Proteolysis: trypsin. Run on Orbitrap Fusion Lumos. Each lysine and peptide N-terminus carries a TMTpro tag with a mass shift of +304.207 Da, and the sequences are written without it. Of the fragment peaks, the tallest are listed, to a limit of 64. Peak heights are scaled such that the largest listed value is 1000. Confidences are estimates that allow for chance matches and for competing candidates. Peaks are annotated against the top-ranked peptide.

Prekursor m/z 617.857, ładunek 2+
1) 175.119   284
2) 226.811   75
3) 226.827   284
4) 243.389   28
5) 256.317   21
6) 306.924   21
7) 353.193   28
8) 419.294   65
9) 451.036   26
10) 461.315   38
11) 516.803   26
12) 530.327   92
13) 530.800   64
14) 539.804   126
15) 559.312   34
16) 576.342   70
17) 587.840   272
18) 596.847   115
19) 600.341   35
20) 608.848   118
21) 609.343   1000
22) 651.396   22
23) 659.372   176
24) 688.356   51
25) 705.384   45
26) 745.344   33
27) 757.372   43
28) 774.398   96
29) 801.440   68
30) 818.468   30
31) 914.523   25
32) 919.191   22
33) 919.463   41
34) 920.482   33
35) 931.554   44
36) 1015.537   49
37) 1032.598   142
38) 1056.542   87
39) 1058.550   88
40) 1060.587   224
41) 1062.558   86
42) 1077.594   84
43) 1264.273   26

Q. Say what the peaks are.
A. 175.119 y1 +R, 530.327 y4 +LLE, 659.372 y5 +E, 774.398 y6 +D, 461.315 b1 +R, 576.342 b2 +D, 705.384 b3 +E, 818.468 b4 +L, 931.554 b5 +L, 1060.587 b6 +E, 530.800 b6 2+, 757.372 y6-NH3, 559.312 b2-NH3, 688.356 b3-NH3, 801.440 b4-NH3, 914.523 b5-NH3, 1032.598 a6, 608.848 precursor-H2O 2+, 609.343 precursor-NH3 2+

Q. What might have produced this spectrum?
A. RDELLER
Estimated probability: 99%

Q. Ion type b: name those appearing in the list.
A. b1, b2, b3, b4, b5 and b6.

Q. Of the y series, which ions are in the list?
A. y1, y4, y5 and y6.

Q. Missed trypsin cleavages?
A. Cleavage did not occur after R1; the total is 1.

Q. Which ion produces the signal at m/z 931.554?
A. The signal at m/z 931.554 is annotated b5: the first 5 residues (RDELL), charge 1+.